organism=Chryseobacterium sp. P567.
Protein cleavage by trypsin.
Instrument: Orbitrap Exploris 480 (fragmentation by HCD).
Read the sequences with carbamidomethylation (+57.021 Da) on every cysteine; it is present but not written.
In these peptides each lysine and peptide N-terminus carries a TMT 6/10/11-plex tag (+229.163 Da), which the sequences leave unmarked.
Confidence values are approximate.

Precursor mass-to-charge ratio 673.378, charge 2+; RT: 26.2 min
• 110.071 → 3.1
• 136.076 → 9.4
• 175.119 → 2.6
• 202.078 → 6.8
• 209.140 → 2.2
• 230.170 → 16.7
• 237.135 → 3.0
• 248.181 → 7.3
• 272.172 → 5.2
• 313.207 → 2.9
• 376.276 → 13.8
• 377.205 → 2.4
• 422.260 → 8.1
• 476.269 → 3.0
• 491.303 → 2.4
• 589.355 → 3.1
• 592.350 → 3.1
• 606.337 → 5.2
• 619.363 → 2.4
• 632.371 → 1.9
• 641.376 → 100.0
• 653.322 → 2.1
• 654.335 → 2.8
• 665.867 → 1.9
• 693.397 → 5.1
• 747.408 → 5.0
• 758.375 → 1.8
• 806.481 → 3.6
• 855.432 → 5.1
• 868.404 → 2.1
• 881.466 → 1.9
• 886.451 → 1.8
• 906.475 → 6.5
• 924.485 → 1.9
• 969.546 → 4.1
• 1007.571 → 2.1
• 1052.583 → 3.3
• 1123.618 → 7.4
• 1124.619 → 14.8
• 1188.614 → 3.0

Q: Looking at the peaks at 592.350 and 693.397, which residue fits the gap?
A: Observed 101.047, residue mass 101.048, matched to threonine (T).

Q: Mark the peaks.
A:
mz,ion
376.276,y1
491.303,y2
592.350,y3
693.397,y4
806.481,y5
969.546,y6
377.205,b1
476.269,y6-H2O^2
589.355,b3-CH4SO
906.475,b6-CH4SO
641.376,precursor-CH4SO^2
136.076,imm Y
230.170,intact tag

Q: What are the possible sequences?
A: M(+15.99)YLTTDK, 99%

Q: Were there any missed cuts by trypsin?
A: None.

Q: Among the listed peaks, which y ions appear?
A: y1, y2, y3, y4, y5 and y6.

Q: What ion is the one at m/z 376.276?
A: Peak at m/z 376.276, assigned y1: the last residue (K), charge 1+.

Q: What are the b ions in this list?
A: b1.